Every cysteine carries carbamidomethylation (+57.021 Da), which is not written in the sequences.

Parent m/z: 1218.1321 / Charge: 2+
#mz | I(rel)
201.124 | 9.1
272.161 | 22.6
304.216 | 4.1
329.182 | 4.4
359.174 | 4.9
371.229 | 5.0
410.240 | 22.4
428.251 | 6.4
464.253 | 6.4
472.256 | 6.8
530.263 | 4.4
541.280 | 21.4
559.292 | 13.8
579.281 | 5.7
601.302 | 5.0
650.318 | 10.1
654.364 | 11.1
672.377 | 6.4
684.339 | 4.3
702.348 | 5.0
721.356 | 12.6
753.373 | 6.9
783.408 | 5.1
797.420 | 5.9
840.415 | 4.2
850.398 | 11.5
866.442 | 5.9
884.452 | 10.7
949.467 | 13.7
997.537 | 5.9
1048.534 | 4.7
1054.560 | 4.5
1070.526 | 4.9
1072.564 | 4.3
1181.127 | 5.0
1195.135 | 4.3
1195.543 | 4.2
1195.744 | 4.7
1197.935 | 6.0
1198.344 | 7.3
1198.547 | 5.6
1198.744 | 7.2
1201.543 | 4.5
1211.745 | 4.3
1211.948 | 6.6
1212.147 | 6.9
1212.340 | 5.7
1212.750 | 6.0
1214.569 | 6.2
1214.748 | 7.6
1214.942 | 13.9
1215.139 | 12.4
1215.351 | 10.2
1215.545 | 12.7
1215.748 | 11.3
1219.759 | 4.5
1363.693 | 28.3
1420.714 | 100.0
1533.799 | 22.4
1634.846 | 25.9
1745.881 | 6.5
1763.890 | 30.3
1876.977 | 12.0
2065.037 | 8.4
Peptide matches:
1) SIAVGMIETLGFPAVVEAADSMVK	0.99
PTMs: none
Precursor mass error: +0.4 ppm
Share of listed intensity explained: 68%
Backbone bonds with an ion: 17 of 23
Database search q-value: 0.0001
Protein's organism: Synechocystis sp.
Neutral mass: 2434.250 Da
Peak assignments: 464.253 = y4, 579.281 = y5, 650.318 = y6, 721.356 = y7, 850.398 = y8, 949.467 = y9, 1048.534 = y10, 1363.693 = y13, 1420.714 = y14, 1533.799 = y15, 1634.846 = y16, 1763.890 = y17, 1876.977 = y18, 2065.037 = y20, 201.124 = b2, 272.161 = b3, 371.229 = b4, 428.251 = b5, 559.292 = b6, 672.377 = b7, 1072.564 = b11, 702.348 = y14-NH3++, 1745.881 = y17-H2O, 410.240 = b5-H2O, 541.280 = b6-H2O, 654.364 = b7-H2O, 783.408 = b8-H2O, 884.452 = b9-H2O, 997.537 = b10-H2O, 1054.560 = b11-H2O, 359.174 = int AVGM

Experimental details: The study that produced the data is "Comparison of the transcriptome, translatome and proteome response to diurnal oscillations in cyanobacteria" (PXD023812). Organism: Synechocystis sp. PCC 6803 substr. GT-I. Sample details: strain: PCC 6803 substrain GT-I; material: cells; medium: BG-11; setting: turbidostat photobioreactor, artificial day-night light regime, 7% CO2. Protease used: trypsin. Spectra from Q Exactive HF, fragmentation method HCD.